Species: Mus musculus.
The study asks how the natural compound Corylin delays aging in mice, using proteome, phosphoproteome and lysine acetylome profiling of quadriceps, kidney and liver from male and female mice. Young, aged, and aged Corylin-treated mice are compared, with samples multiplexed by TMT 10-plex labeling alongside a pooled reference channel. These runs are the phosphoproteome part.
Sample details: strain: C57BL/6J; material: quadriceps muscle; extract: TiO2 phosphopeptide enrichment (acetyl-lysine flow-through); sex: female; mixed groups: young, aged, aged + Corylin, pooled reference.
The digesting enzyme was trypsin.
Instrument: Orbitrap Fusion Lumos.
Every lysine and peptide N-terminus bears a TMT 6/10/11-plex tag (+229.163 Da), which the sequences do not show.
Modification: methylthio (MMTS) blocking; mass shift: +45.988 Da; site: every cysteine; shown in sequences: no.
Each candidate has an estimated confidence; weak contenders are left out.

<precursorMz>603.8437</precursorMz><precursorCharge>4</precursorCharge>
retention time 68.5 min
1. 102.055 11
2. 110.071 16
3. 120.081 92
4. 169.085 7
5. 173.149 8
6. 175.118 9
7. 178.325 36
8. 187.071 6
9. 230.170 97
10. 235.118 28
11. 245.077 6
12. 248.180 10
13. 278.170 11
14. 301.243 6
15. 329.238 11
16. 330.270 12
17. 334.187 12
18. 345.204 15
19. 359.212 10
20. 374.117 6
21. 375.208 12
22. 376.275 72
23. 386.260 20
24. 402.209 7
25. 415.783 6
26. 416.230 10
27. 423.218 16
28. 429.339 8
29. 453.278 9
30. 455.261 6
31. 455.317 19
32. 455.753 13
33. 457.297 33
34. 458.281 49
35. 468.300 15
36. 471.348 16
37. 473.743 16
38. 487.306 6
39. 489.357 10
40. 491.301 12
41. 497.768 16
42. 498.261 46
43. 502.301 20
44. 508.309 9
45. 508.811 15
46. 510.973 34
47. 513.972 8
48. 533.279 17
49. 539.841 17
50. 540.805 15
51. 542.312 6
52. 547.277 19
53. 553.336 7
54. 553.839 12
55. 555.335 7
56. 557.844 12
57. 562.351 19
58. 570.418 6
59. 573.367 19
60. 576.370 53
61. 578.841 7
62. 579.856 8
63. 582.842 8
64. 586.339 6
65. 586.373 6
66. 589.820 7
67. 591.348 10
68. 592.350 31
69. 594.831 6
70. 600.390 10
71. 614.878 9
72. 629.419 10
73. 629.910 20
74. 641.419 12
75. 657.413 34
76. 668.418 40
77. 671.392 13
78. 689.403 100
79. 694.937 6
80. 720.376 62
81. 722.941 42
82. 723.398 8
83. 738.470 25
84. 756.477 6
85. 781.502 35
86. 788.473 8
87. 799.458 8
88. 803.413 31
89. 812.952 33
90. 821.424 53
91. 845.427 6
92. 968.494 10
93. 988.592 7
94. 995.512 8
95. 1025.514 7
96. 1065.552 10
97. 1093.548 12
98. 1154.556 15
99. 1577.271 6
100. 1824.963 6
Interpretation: VEFDTFGELKVPTDK - 99%
PTMs: only the fixed ones; Chemical formula: C103[13C]12H181N20[15N]3O32; Calculated monoisotopic mass: 2411.3557 Da; Precursor mass error: -4.1 ppm; Share of listed intensity explained: 46%; Backbone bonds with an ion: 13 of 14; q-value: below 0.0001; Protein's organism: Mus musculus; Neutral mass: 2411.346 Da
Fragment ions: 689.403 y4, 230.170 whole tag, 120.081 imm(F), 376.275 y1, 720.376 b4, 821.424 b5, 458.281 b2, 722.941 y9^2, 657.413 internal-GELK, 812.952 b10^2, 592.350 y3, 803.413 b5-H2O, 629.910 y7^2, 573.367 y6^2, 345.204 y4^2, 1154.556 b8, 671.392 y4-H2O, 491.301 y2, 102.055 imm(E), 329.238 b1, 968.494 b6, 600.390 internal-ELK, 788.473 y5, 1025.514 b7, 301.243 a1, 570.418 internal-LKV